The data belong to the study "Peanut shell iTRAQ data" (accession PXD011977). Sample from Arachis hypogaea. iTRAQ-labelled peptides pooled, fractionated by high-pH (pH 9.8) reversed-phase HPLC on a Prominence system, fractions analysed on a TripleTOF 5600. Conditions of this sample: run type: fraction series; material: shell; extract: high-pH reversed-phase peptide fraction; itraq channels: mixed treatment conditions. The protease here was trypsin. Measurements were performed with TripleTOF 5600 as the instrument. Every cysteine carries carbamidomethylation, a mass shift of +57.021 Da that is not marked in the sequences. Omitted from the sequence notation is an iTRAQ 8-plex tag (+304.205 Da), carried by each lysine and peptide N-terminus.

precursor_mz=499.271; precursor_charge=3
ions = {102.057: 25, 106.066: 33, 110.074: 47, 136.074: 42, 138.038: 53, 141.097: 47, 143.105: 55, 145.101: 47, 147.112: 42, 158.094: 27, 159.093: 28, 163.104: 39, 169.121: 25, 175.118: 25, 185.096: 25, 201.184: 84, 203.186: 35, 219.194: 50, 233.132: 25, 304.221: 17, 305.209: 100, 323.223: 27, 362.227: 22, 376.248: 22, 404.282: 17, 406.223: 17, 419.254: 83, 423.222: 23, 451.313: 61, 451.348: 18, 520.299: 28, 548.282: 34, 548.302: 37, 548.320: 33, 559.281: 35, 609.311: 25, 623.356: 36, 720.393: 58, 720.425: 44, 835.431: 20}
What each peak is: {"175.118": "y1", "423.222": "y3", "623.356": "y5", "720.393": "y6", "835.431": "y7", "419.254": "b1", "548.302": "b2", "158.094": "y1-NH3", "406.223": "y3-NH3", "520.299": "a2", "102.057": "imm E", "305.209": "cleaved tag"}
Peptide: NEIDPSLTFR
Match confidence: high, 99%
Mods: only the fixed ones | Elemental formula: C59[13C]7H106N17[15N]O21 | Explained intensity: 32% | Backbone bonds with an ion: 7 of 9 | Observed mass: 1494.791 Da | Stretches of unproven order: S6-L7, T8-F9